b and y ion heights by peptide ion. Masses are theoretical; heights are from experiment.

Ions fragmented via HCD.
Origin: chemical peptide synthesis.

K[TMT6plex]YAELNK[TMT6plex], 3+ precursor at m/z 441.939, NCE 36
* (376.276,5898) "y1"
* (490.319,10000) "y2"
* (521.328,6699) "b2"
* (592.366,5200) "b3"
* (603.403,3799) "y3"
* (721.408,6099) "b4"
* (732.445,900) "y4"

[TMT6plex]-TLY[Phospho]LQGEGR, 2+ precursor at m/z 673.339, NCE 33
* (175.119,4700) "y1"
* (232.140,10000) "y2"
* (331.218,3899) "b1"
* (361.183,1300) "y3"
* (418.204,4399) "y4"
* (444.302,2600) "b2"
* (546.263,1600) "y5"
* (659.347,1700) "y6"
* (687.332,2900) "b3"
* (800.416,2200) "b4"
* (902.377,1899) "y7"
* (928.474,3601) "b5"
* (985.496,1801) "b6"
* (1015.461,3401) "y8"
* (1114.538,4199) "b7"
* (1171.560,2000) "b8"

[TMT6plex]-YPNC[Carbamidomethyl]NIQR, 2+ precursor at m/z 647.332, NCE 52
* (175.119,7002) "y1"
* (303.178,1300) "y2"
* (393.234,10000) "b1"
* (416.262,700) "y3"
* (490.286,300) "b2"
* (530.305,400) "y4"
* (604.329,2000) "b3"
* (690.335,300) "y5"
* (764.360,400) "b4"
* (804.378,200) "y6"
* (878.403,300) "b5"
* (901.431,700) "y7"

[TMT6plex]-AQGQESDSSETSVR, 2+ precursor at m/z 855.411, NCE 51
* (175.119,10000) "y1"
* (274.187,1400) "y2"
* (301.207,7500) "b1"
* (361.219,1200) "y3"
* (429.266,5200) "b2"
* (462.267,2300) "y4"
* (486.287,3201) "b3"
* (591.310,300) "y5"
* (614.346,3501) "b4"
* (678.342,300) "y6"
* (743.389,2000) "b5"
* (765.374,2100) "y7"
* (830.421,500) "b6"
* (945.448,1801) "b7"
* (967.433,300) "y9"
* (1032.479,200) "b8"

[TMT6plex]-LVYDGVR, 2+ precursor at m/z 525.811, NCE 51
* (175.119,9902) "y1"
* (274.187,400) "y2"
* (331.209,10000) "y3"
* (343.254,7900) "b1"
* (442.323,5298) "b2"
* (446.236,400) "y4"
* (605.386,1300) "b3"
* (609.299,400) "y5"
* (708.367,300) "y6"
* (720.413,2400) "b4"
* (777.434,500) "b5"

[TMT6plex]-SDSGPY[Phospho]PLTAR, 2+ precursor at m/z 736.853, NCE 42
* (175.119,8901) "y1"
* (246.156,3701) "y2"
* (317.202,2100) "b1"
* (347.204,2600) "y3"
* (432.229,10000) "b2"
* (460.288,400) "y4"
* (519.261,3000) "b3"
* (557.341,3000) "y5"
* (576.283,8398) "b4"
* (673.335,1100) "b5"
* (897.423,1100) "y7"
* (916.365,4600) "b6"
* (954.444,1400) "y8"
* (1041.476,3401) "y9"
* (1126.502,400) "b8"
* (1156.503,400) "y10"

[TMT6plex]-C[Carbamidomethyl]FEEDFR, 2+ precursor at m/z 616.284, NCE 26
* (175.119,400) "y1"
* (322.187,10000) "y2"
* (390.201,200) "b1"
* (437.214,200) "y3"
* (537.269,200) "b2"
* (566.257,200) "y4"
* (666.312,400) "b3"
* (795.354,300) "b4"
* (842.368,200) "y6"
* (910.381,9702) "b5"
* (1057.450,300) "b6"

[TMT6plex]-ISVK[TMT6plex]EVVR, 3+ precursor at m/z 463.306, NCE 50
* (175.119,10000) "y1"
* (187.132,200) "y3^2"
* (274.187,1000) "y2"
* (343.254,2800) "b1"
* (373.256,1801) "y3"
* (430.286,4399) "b2"
* (443.810,2500) "b4^2"
* (502.298,700) "y4"
* (508.331,1400) "b5^2"
* (523.332,200) "y7^2"
* (529.355,1801) "b3"
* (1045.657,200) "y7"